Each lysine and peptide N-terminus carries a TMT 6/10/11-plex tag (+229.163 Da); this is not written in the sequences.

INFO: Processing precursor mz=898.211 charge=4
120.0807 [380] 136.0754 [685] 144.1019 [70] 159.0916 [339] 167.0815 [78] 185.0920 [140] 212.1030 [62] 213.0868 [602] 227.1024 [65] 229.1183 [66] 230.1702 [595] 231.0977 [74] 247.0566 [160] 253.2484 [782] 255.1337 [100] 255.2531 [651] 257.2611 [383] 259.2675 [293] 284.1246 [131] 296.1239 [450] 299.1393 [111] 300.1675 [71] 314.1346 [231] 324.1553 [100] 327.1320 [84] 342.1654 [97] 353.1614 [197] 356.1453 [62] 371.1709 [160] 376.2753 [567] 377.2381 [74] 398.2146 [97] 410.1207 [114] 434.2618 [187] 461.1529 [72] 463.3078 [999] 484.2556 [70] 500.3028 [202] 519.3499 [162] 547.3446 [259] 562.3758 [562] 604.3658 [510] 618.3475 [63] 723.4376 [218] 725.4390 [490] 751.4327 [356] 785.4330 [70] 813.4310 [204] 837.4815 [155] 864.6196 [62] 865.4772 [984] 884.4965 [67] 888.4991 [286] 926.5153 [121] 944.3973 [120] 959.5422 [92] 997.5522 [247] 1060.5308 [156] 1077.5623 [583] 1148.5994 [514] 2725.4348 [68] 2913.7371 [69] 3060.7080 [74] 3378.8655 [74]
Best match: FGIGFNPDAPDTLPSWLTEDDLAYYVSK
Conf.: very high, 99%
Modified residues: only the fixed ones | Molecular formula: C162[13C]8H247N33[15N]2O50 | Calculated monoisotopic mass: 3588.8070 Da | Matched intensity: 72% | Bond coverage: 14 of 27 | Stretches of unproven order: P7-D8, P10-L22
Identified fragments:
120.0807 [380](imm(F)) 136.0754 [685](imm(Y)) 144.1019 [70](unknown) 159.0916 [339](imm(W)) 167.0815 [78](int PS-H2O) 185.0920 [140](int PS) 212.1030 [62](int NP) 213.0868 [602](int PD) 227.1024 [65](unknown) 229.1183 [66](int DL) 230.1702 [595](cleaved tag) 231.0977 [74](int TE) 247.0566 [160](unknown) 253.2484 [782](unknown) 255.1337 [100](unknown) 255.2531 [651](unknown) 257.2611 [383](unknown) 259.2675 [293](unknown) 284.1246 [131](int PDA) 296.1239 [450](int PDT-H2O) 299.1393 [111](int YY-CO) 300.1675 [71](unknown) 314.1346 [231](int PDT) 324.1553 [100](unknown) 327.1320 [84](int YY) 342.1654 [97](unknown) 353.1614 [197](int PSW-H2O) 356.1453 [62](unknown) 371.1709 [160](int PSW) 376.2753 [567](y1) 377.2381 [74](b1) 398.2146 [97](unknown) 410.1207 [114](unknown) 434.2618 [187](b2) 461.1529 [72](int TEDD) 463.3078 [999](y2) 484.2556 [70](int LPSW) 500.3028 [202](unknown) 519.3499 [162](a3) 547.3446 [259](b3) 562.3758 [562](y3) 604.3658 [510](b4) 618.3475 [63](unknown) 723.4376 [218](a5) 725.4390 [490](y4) 751.4327 [356](b5) 785.4330 [70](unknown) 813.4310 [204](unknown) 837.4815 [155](a6) 864.6196 [62](unknown) 865.4772 [984](b6) 884.4965 [67](unknown) 888.4991 [286](y5) 926.5153 [121](unknown) 944.3973 [120](unknown) 959.5422 [92](y6) 997.5522 [247](unknown) 1060.5308 [156](b8-NH3) 1077.5623 [583](b8) 1148.5994 [514](b9) 2725.4348 [68](unknown) 2913.7371 [69](unknown) 3060.7080 [74](unknown) 3378.8655 [74](unknown)

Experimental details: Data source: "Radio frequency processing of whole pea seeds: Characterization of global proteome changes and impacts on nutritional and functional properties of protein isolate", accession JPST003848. The sample material stems from Lathyrus oleraceus subsp. oleraceus. Experimental condition: material: seed protein isolate. The proteins underwent trypsin digestion. Spectrometer: Q Exactive.